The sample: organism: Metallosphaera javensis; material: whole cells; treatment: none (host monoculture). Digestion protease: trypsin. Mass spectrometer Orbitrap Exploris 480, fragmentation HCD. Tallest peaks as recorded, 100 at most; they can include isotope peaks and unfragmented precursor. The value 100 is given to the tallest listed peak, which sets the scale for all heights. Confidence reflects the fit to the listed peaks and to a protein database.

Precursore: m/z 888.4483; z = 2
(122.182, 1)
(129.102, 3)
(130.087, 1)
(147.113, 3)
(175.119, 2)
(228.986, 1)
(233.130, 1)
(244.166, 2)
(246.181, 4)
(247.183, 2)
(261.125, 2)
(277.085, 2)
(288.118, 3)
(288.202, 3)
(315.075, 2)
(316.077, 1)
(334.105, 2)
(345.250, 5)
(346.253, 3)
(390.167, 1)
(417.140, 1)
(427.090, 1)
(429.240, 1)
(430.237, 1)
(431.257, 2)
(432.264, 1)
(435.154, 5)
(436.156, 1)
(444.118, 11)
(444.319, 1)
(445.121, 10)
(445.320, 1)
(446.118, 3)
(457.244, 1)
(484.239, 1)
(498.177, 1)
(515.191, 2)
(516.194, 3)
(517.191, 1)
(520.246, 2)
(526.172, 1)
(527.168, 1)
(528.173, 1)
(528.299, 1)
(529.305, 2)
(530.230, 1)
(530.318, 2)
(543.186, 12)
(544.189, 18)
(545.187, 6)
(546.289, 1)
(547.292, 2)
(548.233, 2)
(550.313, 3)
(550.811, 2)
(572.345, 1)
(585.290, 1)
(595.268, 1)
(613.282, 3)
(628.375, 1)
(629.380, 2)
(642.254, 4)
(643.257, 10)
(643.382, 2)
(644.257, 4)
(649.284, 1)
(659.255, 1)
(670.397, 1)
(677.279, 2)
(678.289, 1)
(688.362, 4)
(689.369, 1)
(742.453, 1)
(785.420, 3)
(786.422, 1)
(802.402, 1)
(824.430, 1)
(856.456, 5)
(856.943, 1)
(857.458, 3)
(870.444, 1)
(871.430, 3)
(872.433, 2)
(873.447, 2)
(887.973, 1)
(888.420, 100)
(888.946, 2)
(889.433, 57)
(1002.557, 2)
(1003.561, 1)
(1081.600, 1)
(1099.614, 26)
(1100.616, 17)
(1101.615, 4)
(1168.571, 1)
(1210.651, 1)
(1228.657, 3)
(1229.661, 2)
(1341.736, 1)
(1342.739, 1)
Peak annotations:
ion	m/z
y1-H2O	129.102
y1-NH3	130.087
y1	147.113
y2	244.166
b3	288.118
GEM[+15.9949] internal	334.105
EM[+15.9949]L internal	390.167
b4-H2O	417.140
y4	430.237
b4	435.154
b4 isotope	436.156
PPYV internal	457.244
b5-CH4SO	484.239
a5	520.246
b5-H2O	530.230
b5	548.233
y10^2	550.313
y10^2 isotope	550.811
y5	572.345
b6-CH4SO	613.282
y6	643.382
a6	649.284
PPYVAK[+14.0157] internal	670.397
b6	677.279
PYVAK[+14.0157]D internal	688.362
PYVAK[+14.0157]D internal isotope	689.369
y7	742.453
y9	1002.557
y9 isotope	1003.561
y10-H2O	1081.600
y10	1099.614
y10 isotope	1100.616
y10 2nd isotope	1101.615
y11-H2O	1210.651
y11	1228.657
y11 isotope	1229.661
y12	1341.736
y12 isotope	1342.739
Assignment: TGEM[+15.9949]LEPPYVAK[+14.0157]DAPK
Confidence: likely, 80%
Competing matches: TGEM[+15.9949]LEPPYVAKD[+14.0157]APK [long shot, 5%]
The doubt is over which residue is modified.
Neutral mass: 1774.882 Da